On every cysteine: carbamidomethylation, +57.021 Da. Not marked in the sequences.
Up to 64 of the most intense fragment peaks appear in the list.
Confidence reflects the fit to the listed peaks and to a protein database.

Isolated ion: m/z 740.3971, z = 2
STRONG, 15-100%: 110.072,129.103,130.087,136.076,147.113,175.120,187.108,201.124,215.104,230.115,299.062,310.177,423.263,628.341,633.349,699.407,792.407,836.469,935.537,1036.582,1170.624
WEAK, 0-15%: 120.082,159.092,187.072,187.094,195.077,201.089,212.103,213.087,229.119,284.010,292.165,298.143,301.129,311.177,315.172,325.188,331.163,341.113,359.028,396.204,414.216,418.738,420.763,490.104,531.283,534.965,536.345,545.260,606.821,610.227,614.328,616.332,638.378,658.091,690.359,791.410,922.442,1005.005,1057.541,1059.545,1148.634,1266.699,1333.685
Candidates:
  DVTQTVHYLLYK: 99%
Mods: none
Error: +1.8 ppm
Protein: Dual specificity calcium/calmodulin-dependent 3',5'-cyclic nucleotide phosphodiesterase 1C (PDE1C, Q14123)
Residues: 235-246
Observed mass: 1478.780 Da
Order not shown by the fragments: D1-V2, T3-Q4
Assignments: 147.11 y1 | 310.18 y2 | 423.26 y3 | 536.35 y4 | 699.41 y5 | 836.47 y6 | 418.74 y6 2+ | 935.54 y7 | 1036.58 y8 | 633.35 y10 2+ | 215.10 b2 | 545.26 b5 | 1057.54 b9 | 1170.62 b10 | 1333.69 b11 | 129.10 y1-H2O | 130.09 y1-NH3 | 292.17 y2-H2O | 298.14 b3-H2O | 187.11 a2 | 201.12 internal VT | 212.10 internal TQ-H2O | 230.12 internal TQ | 301.13 internal HY | 331.16 internal TQT | 414.22 internal HYL | 110.07 Imm-H | 136.08 Imm-Y

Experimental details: Material from Homo sapiens was analysed. The spectra were recorded with HCD fragmentation.